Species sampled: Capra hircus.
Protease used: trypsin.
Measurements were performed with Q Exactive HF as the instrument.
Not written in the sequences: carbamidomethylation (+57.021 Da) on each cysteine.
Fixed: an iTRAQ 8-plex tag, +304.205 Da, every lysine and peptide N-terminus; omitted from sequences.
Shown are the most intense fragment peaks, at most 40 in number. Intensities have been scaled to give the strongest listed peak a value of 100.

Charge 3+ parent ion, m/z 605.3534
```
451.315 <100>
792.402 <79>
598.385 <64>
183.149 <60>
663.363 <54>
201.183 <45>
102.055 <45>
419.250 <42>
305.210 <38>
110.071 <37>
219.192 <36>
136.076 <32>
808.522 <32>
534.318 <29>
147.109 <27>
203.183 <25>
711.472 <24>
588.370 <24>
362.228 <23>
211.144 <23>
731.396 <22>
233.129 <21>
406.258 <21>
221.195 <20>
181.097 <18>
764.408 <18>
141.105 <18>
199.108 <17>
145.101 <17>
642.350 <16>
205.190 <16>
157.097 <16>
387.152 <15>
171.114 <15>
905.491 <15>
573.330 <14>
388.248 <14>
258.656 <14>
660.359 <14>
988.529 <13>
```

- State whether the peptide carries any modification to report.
  No, there is none to report.

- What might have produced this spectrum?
  TQEELTPLFK
Confidence: 99%

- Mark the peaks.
  102.055	E immonium
305.210	whole tag
387.152	int. QEE
406.258	b1
451.315	y1
534.318	b2
598.385	y2
663.363	b3
711.472	y3
764.408	a4
792.402	b4
808.522	y4
905.491	b5
988.529	b6-H2O

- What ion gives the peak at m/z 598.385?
  Ion: y2. m/z: 598.385. Corresponds to the last 2 residues (FK), charge 1+.

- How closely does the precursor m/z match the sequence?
  The error is -3.5 ppm relative to the theoretical m/z of 605.3555.

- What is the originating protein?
  Apolipoprotein A-II (A0A8C2N8X7), residues 136 to 145 (shared; other genes: 1).